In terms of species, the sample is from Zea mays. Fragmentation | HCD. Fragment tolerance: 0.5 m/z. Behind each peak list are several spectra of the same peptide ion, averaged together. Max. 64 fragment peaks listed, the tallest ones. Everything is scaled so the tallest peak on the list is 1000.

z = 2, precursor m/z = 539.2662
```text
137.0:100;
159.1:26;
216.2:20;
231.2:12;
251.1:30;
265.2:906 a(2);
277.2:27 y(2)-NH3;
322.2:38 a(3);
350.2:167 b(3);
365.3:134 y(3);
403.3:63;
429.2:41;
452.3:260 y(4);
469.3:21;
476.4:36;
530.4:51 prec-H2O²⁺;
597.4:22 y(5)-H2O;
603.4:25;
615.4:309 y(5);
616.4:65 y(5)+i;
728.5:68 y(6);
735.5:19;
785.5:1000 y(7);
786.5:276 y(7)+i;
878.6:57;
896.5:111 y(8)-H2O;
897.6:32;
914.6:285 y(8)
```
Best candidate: YEGLYSAFK
How sure: high, 99%
PTMs: none | Chemical formula: C52H72N10O15 | Intensity explained: 89% | Backbone bonds with an ion: 6 of 8 | Residues whose order the peaks leave open: A7-K9